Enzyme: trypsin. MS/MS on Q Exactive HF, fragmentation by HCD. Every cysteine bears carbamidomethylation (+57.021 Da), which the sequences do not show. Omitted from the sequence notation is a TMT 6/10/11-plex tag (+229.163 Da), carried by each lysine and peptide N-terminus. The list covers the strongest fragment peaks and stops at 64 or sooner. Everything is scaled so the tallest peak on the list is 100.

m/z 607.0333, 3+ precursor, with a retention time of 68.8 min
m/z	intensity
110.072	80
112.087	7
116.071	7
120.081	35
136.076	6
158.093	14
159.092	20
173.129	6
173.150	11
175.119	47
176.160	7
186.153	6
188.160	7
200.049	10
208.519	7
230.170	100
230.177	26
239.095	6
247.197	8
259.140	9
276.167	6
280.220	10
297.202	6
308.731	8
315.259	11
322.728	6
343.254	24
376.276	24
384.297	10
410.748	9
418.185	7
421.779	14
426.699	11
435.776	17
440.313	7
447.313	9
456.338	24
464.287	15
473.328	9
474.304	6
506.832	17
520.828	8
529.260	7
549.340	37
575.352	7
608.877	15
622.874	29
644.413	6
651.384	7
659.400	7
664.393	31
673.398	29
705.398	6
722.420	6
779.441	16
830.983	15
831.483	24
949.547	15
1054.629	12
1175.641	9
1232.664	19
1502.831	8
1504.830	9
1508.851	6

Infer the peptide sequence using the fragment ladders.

The 3+ precursor at m/z 607.0333 corresponds to a neutral mass of 1818.078 Da.

y series | from C-terminus | start H2O + H+ (19.018):
y1 175.119: +156.101 = R
y2 276.167: +101.048 = T
y4 474.304: +198.137 = a gap consistent with V + V
y5 575.352: +101.048 = T
y6 722.420: +147.068 = F
y7 779.441: +57.021 = G
y9 949.547: +170.106 = a gap (could be A + V, or G + L/I, in either order)
y11 1175.641: +226.094 = a gap (could be E + P, in either order)
y12 1232.664: +57.023 = G
Gap from the last y ion to MH+: 586.42 = K(+229.16) with the terminal +229.16

These steps get as far as KG(226.094 Da)(170.106 Da)GFT(198.137 Da)TR, leaving the gaps open.

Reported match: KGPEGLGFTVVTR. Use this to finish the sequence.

- PE: calculated 226.095, observed 226.094
- GL: calculated 170.106, observed 170.106
- VV: calculated 198.137, observed 198.137
Its calculated mass is 1818.077 Da, and the precursor gives 1818.078.

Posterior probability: 99%
Annotation:
m/z 112.087: Imm-R-NH3
m/z 120.081: Imm-F
m/z 158.093: y(1)-NH3+
m/z 175.119: y(1)+
m/z 230.170: cleaved tag
m/z 259.140: y(2)-NH3+
m/z 276.167: y(2)+
m/z 322.728: b(2)++
m/z 435.776: b(4)++
m/z 464.287: b(5)++
m/z 474.304: y(4)+
m/z 520.828: b(6)++
m/z 549.340: b(7)++
m/z 575.352: y(5)+
m/z 622.874: b(8)++
m/z 664.393: b(9)-H2O++
m/z 673.398: b(9)++
m/z 705.398: y(6)-NH3+
m/z 722.420: y(6)+
m/z 779.441: y(7)+
m/z 949.547: y(9)+
m/z 1175.641: y(11)+
m/z 1232.664: y(12)+